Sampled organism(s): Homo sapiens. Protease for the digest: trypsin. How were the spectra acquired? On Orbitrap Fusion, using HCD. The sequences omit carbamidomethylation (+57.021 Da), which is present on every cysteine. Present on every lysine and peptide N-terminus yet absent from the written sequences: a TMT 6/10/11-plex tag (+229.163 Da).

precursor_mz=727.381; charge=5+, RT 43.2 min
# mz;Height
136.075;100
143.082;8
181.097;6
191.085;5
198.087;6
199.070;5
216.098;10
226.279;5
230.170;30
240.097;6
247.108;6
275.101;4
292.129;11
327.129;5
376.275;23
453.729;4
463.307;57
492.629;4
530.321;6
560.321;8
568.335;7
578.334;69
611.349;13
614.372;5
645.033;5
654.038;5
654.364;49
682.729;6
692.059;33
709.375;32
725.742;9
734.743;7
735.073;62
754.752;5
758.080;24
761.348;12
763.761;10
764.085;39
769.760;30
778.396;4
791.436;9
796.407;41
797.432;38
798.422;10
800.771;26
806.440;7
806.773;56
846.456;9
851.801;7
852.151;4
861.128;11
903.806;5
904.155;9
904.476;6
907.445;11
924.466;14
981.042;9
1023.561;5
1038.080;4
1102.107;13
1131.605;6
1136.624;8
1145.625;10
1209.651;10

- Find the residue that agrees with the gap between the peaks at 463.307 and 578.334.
  The step is 115.027; aspartate (D) has residue mass 115.027 and matches it.

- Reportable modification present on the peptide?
  The answer is no.

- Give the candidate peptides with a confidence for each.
  1) TGEEDKKINEELESQYQQSMDSK (confidence 0.99)

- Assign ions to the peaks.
  m/z 136.075: Y immonium
m/z 198.087: internal SQ-18
m/z 216.098: internal SQ
m/z 230.170: cleaved tag
m/z 292.129: internal QY
m/z 376.275: y1
m/z 453.729: y6-18^2+
m/z 463.307: y2
m/z 492.629: b7^3+
m/z 530.321: b8^3+
m/z 560.321: y3-18
m/z 568.335: b9^3+
m/z 578.334: y3
m/z 611.349: b10^3+
m/z 654.364: b11^3+
m/z 692.059: b12^3+
m/z 709.375: y4
m/z 735.073: b13^3+
m/z 761.348: b5
m/z 764.085: b14^3+
m/z 778.396: y5-18
m/z 796.407: y5
m/z 806.773: b15^3+
m/z 861.128: b16^3+
m/z 903.806: b17^3+
m/z 907.445: y6-17
m/z 924.466: y6
m/z 981.042: b11^2+
m/z 1102.107: b13^2+
m/z 1136.624: b14-18^2+
m/z 1145.625: b14^2+
m/z 1209.651: b15^2+

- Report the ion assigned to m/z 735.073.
  The ion observed at m/z 735.073 is b13^3+. It represents the first 13 residues (TGEEDKKINEELE), charge 3+.